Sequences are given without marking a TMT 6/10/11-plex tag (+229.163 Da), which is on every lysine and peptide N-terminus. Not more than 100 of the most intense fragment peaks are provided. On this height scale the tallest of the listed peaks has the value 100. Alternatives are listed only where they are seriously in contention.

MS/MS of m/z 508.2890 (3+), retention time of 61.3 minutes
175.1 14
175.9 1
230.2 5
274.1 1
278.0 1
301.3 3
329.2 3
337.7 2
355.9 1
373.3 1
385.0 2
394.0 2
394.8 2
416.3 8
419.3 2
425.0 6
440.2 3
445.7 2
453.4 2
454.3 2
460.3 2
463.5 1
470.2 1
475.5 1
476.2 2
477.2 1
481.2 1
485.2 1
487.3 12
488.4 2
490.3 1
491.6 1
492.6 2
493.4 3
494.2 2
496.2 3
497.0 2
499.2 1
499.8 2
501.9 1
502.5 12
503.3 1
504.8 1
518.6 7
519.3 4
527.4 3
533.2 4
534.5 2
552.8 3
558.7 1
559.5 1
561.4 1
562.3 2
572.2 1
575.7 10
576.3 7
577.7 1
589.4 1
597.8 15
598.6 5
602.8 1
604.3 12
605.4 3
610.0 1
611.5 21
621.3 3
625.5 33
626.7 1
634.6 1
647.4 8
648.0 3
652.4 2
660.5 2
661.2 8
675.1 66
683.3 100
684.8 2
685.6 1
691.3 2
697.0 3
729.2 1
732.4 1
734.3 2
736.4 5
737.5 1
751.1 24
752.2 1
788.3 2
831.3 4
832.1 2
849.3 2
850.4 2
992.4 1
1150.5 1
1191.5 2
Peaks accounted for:
y1 175.1
y4 487.3
y6 751.1
y7 2+ 425.0
y11 2+ 597.8
b1 329.2
b3 533.2
b4 604.3
b8 2+ 518.6
b9 2+ 575.7
b10 2+ 625.5
y5-NH3 621.3
y6-NH3 734.3
y7-NH3 831.3
a5 647.4
b11 2+ or b5 675.1
parent-H2O 3+ 502.5
y4 isotope 488.4
b4 isotope 605.4
y6 isotope 752.2
y7-NH3 isotope 832.1
Suggested sequence: VFGAAPLENVVR plus a sodium ion in place of a proton (+21.982 Da), site not determined
Assignment confidence: good
Protein match: Nuclear respiratory factor 1 (NRF1, Q16656)
Organism: Homo sapiens
Precursor neutral mass: 1521.845 Da

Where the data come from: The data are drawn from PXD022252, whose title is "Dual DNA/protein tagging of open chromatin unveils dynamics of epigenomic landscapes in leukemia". The sample was obtained from Homo sapiens. Biotin-labelled nuclear lysates enriched on streptavidin beads, on-bead LysC/trypsin digestion, TMT labelling, pooling, basic reversed-phase fractionation into 24 fractions; nanoLC on Accucore C18, Orbitrap Fusion with SPS-MS3 TMT quantification. Recorded for this sample: material: nuclear lysate; extract: streptavidin enrichment of biotin-tagged chromatin proteins. Enzymatic digestion was performed using trypsin. Which instrument and fragmentation? LTQ Orbitrap and CID. Expect fragment mass errors of up to 0.5 m/z.